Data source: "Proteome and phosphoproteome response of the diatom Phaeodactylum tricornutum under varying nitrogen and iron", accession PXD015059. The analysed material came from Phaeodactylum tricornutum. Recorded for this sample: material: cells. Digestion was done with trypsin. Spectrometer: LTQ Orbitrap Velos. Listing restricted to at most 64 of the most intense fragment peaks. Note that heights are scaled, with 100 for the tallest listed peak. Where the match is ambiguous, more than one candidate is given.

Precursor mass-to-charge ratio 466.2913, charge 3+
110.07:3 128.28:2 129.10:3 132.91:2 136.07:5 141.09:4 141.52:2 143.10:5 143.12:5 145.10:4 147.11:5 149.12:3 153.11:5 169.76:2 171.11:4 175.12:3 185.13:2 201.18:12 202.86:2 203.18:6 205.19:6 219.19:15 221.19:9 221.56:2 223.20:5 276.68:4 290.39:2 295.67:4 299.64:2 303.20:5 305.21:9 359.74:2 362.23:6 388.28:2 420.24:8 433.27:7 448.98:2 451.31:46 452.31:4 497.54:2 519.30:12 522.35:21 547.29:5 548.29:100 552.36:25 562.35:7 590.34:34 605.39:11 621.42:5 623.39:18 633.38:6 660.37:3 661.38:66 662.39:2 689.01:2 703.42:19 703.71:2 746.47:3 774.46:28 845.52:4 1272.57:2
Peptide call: (itraq8)-GADLLATK(itraq8) (very strong, 99%)
Modifications: an iTRAQ 8-plex tag on the N-terminus and an iTRAQ 8-plex tag on K8; Calculated mass: 1395.8547 Da; Error: -1.9 ppm; Explained intensity: 56%; Source protein: J domain-containing protein (PHATRDRAFT_38015, B7G4P7); Location: 242-249; Protein's organism: Phaeodactylum tricornutum
Annotated peaks:
| m/z | ion |
|---|---|
| 276.68 | y2(2+) |
| 303.20 | y3-H2O(2+) |
| 305.21 | cleaved tag |
| 359.74 | y4-H2O(2+) |
| 362.23 | b1 |
| 433.27 | b2 |
| 451.31 | y1 |
| 548.29 | b3 |
| 552.36 | y2 |
| 605.39 | y3-H2O |
| 623.39 | y3 |
| 633.38 | a4 |
| 661.38 | b4 |
| 774.46 | b5 |